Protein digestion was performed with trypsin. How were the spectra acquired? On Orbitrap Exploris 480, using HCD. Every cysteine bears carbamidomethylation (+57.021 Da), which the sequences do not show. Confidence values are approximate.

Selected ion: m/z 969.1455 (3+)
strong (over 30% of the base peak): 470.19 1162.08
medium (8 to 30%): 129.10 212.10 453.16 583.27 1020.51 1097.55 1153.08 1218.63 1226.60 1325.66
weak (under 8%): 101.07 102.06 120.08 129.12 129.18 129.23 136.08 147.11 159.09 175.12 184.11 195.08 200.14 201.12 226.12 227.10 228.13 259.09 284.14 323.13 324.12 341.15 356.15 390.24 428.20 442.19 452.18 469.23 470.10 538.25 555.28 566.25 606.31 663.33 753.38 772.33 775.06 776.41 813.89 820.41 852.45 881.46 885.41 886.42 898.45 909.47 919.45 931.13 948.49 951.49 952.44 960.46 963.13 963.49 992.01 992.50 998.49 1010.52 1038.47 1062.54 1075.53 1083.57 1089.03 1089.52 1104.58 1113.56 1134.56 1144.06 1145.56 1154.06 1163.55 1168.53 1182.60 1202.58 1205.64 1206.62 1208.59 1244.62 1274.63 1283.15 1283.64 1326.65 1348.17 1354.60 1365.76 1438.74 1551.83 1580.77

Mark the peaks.
147.11: y1 +K
390.24: y3 +KD
606.31: y5 +TD
753.38: y6 +F
852.45: y7 +V
909.47: y8 +G
1010.52: y9 +T
1097.55: y10 +S
1226.60: y11 +E
1325.66: y12 +V
663.33: y12(2+)
1438.74: y13 +I
1551.83: y14 +I
776.41: y14(2+)
948.49: y18(2+)
992.01: y19(2+) +S
1020.51: y20(2+) +G
1113.56: y21(2+) +W
1162.08: y22(2+) +P
1218.63: y23(2+) +I
1283.15: y24(2+) +E
931.13: y26(3+) +PE
212.10: b2 +NP
341.15: b3 +E
470.19: b4 +E
583.27: b5 +I
1168.53: b11
1354.60: b13 +AD
1580.77: b15 +II
129.10: y1-H2O
992.50: y9-H2O
1208.59: y11-H2O
1153.08: y22-H2O(2+)
1274.63: y24-NH3(2+)
195.08: b2-NH3
323.13: b3-H2O
324.12: b3-NH3
452.18: b4-H2O
453.16: b4-NH3
566.25: b5-NH3
184.11: a2
442.19: a4
555.28: a5
963.13: parent-H2O(3+)
227.10: internal PE
259.09: internal EE
284.14: internal PW
356.15: internal PEE
469.23: internal PEEI
102.06: E immonium
120.08: F immonium
159.09: W immonium

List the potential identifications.
  NPEEIPWGSTGADIIVESTGVFTDKDK - 0.99